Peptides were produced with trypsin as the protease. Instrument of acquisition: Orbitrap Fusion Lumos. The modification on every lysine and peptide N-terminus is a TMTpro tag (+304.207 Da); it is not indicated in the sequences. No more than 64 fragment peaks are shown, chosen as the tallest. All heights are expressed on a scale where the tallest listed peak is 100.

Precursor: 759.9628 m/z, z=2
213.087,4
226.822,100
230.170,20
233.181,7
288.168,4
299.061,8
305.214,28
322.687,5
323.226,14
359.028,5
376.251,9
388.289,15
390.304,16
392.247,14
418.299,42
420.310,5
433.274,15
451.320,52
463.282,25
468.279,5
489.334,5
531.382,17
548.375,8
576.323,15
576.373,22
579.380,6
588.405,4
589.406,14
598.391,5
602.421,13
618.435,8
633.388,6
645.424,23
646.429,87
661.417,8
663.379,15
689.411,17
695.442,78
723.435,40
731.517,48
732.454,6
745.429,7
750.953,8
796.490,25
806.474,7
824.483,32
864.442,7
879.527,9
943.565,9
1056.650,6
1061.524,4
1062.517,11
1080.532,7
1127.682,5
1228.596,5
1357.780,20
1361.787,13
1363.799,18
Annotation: y1 451.32, y2 598.39, y3 695.44, y4 796.49, y5 943.57, y6 1056.65, y7 1127.68, b1 392.25, b2 463.28, b3 576.37, b4 723.44, b5 824.48, b5-H2O 806.47, a3 548.38, parent-H2O^2+ 750.95, whole tag 305.21
Ranking:
1) SALFTPFK | almost certain, 99%
Mods: only the fixed ones
Molecular formula: C61[13C]14H117N11[15N]4O17
Mass error: +0.5 ppm
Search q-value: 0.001
Measured neutral mass: 1517.911 Da
Residues the ladder does not order: none